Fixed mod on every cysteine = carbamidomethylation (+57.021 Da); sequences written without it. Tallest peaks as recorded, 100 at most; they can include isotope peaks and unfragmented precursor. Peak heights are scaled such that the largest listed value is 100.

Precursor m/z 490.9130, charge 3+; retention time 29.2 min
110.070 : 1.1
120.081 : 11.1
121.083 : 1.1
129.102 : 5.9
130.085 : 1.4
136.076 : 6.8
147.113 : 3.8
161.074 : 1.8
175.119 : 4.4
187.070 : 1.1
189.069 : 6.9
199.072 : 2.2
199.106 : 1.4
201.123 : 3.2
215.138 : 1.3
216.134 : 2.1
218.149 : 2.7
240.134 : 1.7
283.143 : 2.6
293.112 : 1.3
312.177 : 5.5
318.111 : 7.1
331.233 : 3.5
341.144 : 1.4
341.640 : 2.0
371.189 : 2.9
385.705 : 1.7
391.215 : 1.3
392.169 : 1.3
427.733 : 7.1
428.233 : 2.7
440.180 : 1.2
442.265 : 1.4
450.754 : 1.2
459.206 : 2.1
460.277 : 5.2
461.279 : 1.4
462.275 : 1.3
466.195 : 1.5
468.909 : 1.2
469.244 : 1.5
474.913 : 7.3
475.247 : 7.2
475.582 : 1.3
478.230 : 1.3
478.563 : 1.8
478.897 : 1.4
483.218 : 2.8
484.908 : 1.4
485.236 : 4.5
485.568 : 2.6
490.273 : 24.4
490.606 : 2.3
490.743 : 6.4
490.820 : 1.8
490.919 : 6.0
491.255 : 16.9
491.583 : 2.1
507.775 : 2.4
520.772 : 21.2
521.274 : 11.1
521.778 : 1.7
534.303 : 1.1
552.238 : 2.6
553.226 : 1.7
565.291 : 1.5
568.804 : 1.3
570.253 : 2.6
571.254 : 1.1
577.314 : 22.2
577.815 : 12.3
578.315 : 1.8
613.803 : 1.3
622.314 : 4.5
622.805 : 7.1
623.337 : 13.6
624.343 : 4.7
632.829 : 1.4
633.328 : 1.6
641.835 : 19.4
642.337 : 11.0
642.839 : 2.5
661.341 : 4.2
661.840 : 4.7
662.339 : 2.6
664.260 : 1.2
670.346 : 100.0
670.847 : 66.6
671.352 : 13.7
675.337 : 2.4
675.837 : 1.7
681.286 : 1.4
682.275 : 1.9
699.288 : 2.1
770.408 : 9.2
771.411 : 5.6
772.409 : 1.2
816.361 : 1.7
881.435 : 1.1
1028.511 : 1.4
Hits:
1. MGELWLSRGEHR, probability 99%
Calculated mass: 1469.7198 Da | Mass error: -1.8 ppm | Matched intensity: 60% | Bonds covered: 8 of 11 | Precursor neutral mass: 1469.717 Da | Residues whose order the peaks leave open: S7-E10
Peak identities: 175.12 y1 | 312.18 y2 | 371.19 y6++ | 427.73 y7++ | 520.77 y8++ | 577.31 y9++ | 641.84 y10++ | 670.35 y11++ | 189.07 b2 | 318.11 b3 | 568.80 y9-NH3++ | 632.83 y10-H2O++ | 633.33 y10-NH3++ | 661.34 y11-H2O++ | 161.07 a2 | 484.91 precursor-H2O+++ | 485.24 precursor-NH3+++ | 187.07 int GE | 201.12 int LS | 110.07 Imm-H | 428.23 y7++ isotope | 485.57 precursor-NH3+++ isotope | 521.27 y8++ isotope | 521.78 y8++ 2nd isotope | 577.82 y9++ isotope | 578.32 y9++ 2nd isotope | 642.34 y10++ isotope | 642.84 y10++ 2nd isotope | 661.84 y11-H2O++ isotope | 662.34 y11-H2O++ 2nd isotope | 670.85 y11++ isotope | 671.35 y11++ 2nd isotope

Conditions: Sample conditions: run type: standard. Acquired with HCD fragmentation. The sample consists of synthetic peptides.